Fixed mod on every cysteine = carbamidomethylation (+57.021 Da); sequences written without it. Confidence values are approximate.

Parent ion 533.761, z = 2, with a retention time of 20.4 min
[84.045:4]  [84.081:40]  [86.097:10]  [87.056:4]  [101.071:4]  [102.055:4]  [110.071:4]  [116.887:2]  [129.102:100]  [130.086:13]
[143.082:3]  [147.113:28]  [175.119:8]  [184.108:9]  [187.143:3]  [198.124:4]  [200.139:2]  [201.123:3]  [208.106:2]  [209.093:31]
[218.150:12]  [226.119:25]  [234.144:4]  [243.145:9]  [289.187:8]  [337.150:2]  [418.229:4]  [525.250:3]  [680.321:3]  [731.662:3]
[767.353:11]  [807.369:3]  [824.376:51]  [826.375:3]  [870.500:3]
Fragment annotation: [(147.11, "y1 +K"), (218.15, "y2 +A"), (289.19, "y3 +A"), (418.23, "y4 +E"), (680.32, "y6 +FD"), (767.35, "y7 +S"), (824.38, "y8 +G"), (243.15, "b2 +NK"), (129.10, "y1-18"), (130.09, "y1-17"), (200.14, "y2-18"), (201.12, "y2-17"), (226.12, "b2-17"), (87.06, "a1"), (525.25, "precursor-17^2+"), (143.08, "int(AA)"), (84.05, "immonium E-18"), (84.08, "immonium K-17"), (102.06, "immonium E")]
Proposed peptide: NKGSFDEAAK 99%
Theoretical neutral mass: 1065.5091 Da; Bonds covered: 7 of 9; Source protein: Superkiller complex protein 3 (SKIC3, Q6PGP7); Residues: 398-407; Organism: Homo sapiens; Observed mass: 1065.507 Da; Residues whose order the peaks leave open: N1-K2, F5-D6

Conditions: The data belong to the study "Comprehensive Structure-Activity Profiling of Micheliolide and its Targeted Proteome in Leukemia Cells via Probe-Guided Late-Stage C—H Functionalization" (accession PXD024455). Sample source (organism): Homo sapiens. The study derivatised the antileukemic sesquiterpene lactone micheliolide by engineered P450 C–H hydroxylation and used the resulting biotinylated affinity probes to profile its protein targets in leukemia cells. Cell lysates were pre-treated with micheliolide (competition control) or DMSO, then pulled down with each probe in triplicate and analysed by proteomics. Experimental condition: strain: M9-ENL1; material: cell lysate; extract: neutravidin pull-down with biotinylated micheliolide probe. Digestion protease: trypsin. Instrument used: Q Exactive Plus. Fragmentation used: HCD.